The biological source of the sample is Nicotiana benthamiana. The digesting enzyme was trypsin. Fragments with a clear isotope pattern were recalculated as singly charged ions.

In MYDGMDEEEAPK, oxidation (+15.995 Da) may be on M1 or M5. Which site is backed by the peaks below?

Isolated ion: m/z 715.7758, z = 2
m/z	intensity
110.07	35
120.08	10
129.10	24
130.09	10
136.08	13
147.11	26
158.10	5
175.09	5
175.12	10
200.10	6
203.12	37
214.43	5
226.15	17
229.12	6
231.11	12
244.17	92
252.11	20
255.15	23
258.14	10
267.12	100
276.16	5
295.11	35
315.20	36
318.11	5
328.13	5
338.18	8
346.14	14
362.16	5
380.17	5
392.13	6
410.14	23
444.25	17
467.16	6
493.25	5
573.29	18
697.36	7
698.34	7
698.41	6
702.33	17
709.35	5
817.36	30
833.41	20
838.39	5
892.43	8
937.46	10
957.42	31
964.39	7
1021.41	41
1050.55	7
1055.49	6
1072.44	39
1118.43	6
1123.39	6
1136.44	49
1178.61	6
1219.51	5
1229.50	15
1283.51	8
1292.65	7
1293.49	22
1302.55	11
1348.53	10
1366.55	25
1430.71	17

Agreement with b(2)+ at 295.11, y(9)+ at 1021.41 and y(10)+ at 1136.44 is found for M5 but not for M1. The modified residue is M5: MYDGM[Oxidation]DEEEAPK.

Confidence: 99%
Ion assignments:
129.10 → y(1)-H2O+
130.09 → y(1)-NH3+
136.08 → immonium Y
147.11 → y(1)+
226.15 → y(2)-H2O+
244.17 → y(2)+
267.12 → a(2)+
295.11 → b(2)+
315.20 → y(3)+
392.13 → b(3)-H2O+
410.14 → b(3)+
444.25 → y(4)+
467.16 → b(4)+
573.29 → y(5)+
702.33 → y(6)+
817.36 → y(7)+
957.42 → y(9)-CH4SO+
964.39 → y(8)+
1021.41 → y(9)+
1072.44 → y(10)-CH4SO+
1118.43 → y(10)-H2O+
1123.39 → b(10)-CH4SO+
1136.44 → y(10)+